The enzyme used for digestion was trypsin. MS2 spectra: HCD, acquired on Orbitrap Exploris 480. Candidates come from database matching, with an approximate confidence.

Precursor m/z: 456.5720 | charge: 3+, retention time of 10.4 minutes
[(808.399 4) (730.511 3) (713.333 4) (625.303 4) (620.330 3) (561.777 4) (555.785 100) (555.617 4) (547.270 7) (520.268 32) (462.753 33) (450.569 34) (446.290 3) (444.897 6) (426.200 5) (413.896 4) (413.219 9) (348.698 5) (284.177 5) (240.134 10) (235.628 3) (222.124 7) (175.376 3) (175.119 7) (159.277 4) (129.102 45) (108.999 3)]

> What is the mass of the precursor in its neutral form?
It is 1366.694 Da, since (m/z − 1.00728) × 3 gives that value.

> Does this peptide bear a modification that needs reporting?
No.

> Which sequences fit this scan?
EKADVEEVHRR (almost certain)

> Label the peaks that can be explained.
y1+: 175.119
b2-H2O+: 240.134
y4++: 284.177
y5++: 348.698
y6++: 413.219
b4-H2O+: 426.200
precursor-H2O+++: 450.569
y7++: 462.753
y8++: 520.268
y9-NH3++: 547.270
y9++: 555.785
y6-NH3+: 808.399